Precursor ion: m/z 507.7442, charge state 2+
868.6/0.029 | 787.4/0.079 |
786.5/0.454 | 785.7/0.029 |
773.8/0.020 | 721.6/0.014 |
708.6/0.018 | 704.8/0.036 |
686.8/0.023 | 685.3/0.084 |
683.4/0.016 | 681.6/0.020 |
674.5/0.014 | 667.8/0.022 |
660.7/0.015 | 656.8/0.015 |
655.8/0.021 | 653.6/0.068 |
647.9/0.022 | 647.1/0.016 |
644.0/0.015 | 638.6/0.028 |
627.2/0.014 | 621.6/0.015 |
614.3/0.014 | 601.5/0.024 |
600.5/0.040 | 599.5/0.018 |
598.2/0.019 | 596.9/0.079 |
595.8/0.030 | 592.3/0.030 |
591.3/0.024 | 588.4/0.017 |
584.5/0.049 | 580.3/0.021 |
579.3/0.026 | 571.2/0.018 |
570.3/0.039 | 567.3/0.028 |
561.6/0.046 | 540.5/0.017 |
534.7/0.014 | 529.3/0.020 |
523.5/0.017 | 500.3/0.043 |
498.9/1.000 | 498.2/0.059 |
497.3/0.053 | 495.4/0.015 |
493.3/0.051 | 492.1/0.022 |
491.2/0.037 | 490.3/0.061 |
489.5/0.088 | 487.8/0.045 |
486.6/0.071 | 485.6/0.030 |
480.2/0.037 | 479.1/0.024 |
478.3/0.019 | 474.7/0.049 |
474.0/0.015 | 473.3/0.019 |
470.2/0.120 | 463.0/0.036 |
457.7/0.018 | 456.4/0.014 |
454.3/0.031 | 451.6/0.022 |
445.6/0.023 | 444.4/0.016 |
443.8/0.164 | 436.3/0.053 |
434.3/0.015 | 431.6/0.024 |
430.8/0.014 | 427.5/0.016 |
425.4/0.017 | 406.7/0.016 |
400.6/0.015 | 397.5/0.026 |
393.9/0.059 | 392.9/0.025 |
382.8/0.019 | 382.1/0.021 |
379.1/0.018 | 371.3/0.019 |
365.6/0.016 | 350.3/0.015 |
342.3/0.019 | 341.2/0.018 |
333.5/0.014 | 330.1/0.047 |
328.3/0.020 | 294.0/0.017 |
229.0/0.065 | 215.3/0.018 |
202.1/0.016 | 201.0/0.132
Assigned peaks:
m/z 470.2: y(3)
m/z 443.8: y(7) 2+
m/z 498.9: precursor-H2O 2+
Candidates, best first: {"QVM[+15.9949]AVKS[+79.9663]R": "tentative"}
Precursor neutral mass: 1013.474 Da

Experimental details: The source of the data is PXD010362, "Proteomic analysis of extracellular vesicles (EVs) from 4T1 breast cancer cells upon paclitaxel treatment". The sample was taken from Mus musculus. Conditions of this sample: strain: 4T1; material: extracellular vesicles; treatment: paclitaxel; time: 72 h; medium: EV-depleted medium with 5% FBS. MS/MS acquired on LTQ Orbitrap Elite. The fragment scans are low resolution (about ±0.5 m/z).